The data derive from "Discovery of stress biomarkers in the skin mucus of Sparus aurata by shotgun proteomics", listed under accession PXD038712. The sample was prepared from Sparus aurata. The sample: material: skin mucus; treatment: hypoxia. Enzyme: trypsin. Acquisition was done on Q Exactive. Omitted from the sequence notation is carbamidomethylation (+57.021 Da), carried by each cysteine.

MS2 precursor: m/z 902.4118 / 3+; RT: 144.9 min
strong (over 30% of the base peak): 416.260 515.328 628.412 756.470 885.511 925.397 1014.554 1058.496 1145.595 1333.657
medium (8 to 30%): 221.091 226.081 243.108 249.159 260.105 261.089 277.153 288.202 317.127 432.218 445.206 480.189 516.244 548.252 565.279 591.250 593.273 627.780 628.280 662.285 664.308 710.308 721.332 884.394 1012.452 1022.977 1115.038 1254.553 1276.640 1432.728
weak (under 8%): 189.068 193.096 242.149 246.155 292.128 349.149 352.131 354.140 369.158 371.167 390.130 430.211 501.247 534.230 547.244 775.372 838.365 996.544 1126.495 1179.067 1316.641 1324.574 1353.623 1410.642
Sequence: LYESFVEEVDAVDNGISQYDGEAR - fairly confident
Mods: none | Elemental formula: C117H173N29O45 | Share of listed intensity explained: 11% | Bond coverage: 9 of 23 | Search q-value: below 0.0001 | Residues whose order the peaks leave open: L1-Y2, E3-V12, D13-N14, G15-I16, G21-E22, A23-R24
Ions assigned:
* 925.397 = y8
* 432.218 = y4
* 710.308 = y6
* 249.159 = a2
* 548.252 = y10²⁺
* 277.153 = b2
* 1324.574 = y12
* 838.365 = y7
* 246.155 = y2
* 547.244 = y5